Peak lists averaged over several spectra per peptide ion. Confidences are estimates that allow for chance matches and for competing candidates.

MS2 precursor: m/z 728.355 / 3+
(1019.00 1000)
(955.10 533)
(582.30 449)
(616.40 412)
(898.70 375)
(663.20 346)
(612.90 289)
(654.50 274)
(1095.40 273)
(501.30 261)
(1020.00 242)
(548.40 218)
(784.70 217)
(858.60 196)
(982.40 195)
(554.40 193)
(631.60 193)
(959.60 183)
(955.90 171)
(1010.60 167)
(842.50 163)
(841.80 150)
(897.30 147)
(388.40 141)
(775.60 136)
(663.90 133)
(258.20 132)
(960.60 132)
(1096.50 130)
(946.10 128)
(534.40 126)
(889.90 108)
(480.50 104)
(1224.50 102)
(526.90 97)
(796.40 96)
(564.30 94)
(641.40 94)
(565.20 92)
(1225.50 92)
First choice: DEEGHIDWLETELDLIQK [0.99]
Modifications: none; Theoretical neutral mass: 2182.0430 Da; Order taken from the database: D1-D7, E12-L13
Fragment matches:
(1019.00 1000) b17^2
(955.10 533) b16^2
(582.30 449) n/a
(616.40 412) y5
(898.70 375) b15^2
(663.20 346) b11^2
(612.90 289) b10^2
(654.50 274) b11-H2O^2
(1095.40 273) b9
(501.30 261) y4
(1020.00 242) n/a
(548.40 218) b9^2
(784.70 217) b13^2
(858.60 196) y7
(982.40 195) b8
(554.40 193) n/a
(631.60 193) n/a
(959.60 183) y8
(955.90 171) n/a
(1010.60 167) n/a
(842.50 163) n/a
(841.80 150) b14^2
(897.30 147) n/a
(388.40 141) y3
(775.60 136) b13-H2O^2
(663.90 133) n/a
(258.20 132) y2-NH3
(960.60 132) y8 M+1
(1096.50 130) b9 M+1
(946.10 128) b16-H2O^2
(534.40 126) n/a
(889.90 108) n/a
(480.50 104) y8^2
(1224.50 102) b10
(526.90 97) n/a
(796.40 96) b7
(564.30 94) n/a
(641.40 94) n/a
(565.20 92) n/a
(1225.50 92) b10 M+1

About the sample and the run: Source species: Escherichia coli. Precursors were fragmented using CID. Low-resolution MS/MS; allow 0.5 m/z on fragment masses.